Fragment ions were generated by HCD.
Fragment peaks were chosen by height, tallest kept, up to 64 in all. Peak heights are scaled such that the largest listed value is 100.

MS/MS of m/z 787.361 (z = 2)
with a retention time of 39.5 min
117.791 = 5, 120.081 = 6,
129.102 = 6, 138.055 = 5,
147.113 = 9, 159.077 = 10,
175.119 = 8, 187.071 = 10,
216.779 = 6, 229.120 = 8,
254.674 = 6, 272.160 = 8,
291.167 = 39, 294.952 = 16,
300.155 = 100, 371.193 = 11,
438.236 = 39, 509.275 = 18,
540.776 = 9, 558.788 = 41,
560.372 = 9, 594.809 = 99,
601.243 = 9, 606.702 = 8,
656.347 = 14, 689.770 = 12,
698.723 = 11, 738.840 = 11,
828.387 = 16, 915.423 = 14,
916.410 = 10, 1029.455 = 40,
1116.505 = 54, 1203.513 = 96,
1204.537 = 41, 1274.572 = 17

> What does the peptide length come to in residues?
16 amino acid residues.

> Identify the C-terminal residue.
It is lysine (K).

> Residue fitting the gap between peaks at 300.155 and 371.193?
Peak-to-peak difference 71.038; matches alanine (A), residue mass 71.037.

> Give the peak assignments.
147.113: y1, 291.167: y3, 438.236: y4, 509.275: y5, 656.347: y6, 828.387: y8, 915.423: y9, 1029.455: y10, 1116.505: y11, 1203.513: y12, 1274.572: y13, 187.071: b2, 300.155: b3, 371.193: b4, 129.102: y1-H2O, 159.077: a2, 272.160: a3, 229.120: int. DL, 120.081: Imm-F

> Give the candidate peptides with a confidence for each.
ADLASSNSGDFAFGSK
Posterior probability: 99%

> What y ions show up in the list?
y1, y3, y4, y5, y6, y8, y9, y10, y11, y12 and y13.

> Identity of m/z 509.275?
Ion y5 is the peak at m/z 509.275: the last 5 residues (AFGSK), charge 1+.

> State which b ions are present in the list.
b2, b3 and b4.